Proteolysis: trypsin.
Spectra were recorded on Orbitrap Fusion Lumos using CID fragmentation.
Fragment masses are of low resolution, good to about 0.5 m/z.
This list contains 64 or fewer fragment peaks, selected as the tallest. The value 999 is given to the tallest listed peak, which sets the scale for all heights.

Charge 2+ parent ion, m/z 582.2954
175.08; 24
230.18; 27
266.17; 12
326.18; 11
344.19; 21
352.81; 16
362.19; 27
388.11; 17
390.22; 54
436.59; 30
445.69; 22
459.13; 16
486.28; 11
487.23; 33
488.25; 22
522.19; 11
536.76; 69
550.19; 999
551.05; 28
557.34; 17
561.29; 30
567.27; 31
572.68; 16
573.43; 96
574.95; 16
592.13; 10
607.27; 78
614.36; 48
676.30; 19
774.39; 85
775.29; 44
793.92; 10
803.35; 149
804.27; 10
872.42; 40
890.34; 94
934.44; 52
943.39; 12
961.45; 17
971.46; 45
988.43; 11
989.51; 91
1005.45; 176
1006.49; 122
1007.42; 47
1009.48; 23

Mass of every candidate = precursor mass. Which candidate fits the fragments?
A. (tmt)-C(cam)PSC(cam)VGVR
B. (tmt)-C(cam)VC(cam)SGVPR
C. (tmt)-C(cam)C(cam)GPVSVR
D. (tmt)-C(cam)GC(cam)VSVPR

Answer: C

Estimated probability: 0.99
Assigned peaks: 175.08 -> y1 | 614.36 -> y6 | 774.39 -> y7 | 390.22 -> b1 | 550.19 -> b2 | 607.27 -> b3 | 803.35 -> b5 | 890.34 -> b6 | 989.51 -> b7 | 344.19 -> y3-NH3 | 872.42 -> b6-H2O | 971.46 -> b7-H2O | 362.19 -> a1 | 522.19 -> a2 | 573.43 -> parent-H2O 2+ | 551.05 -> b2 M+1 | 775.29 -> y7 M+1 | 804.27 -> b5 M+1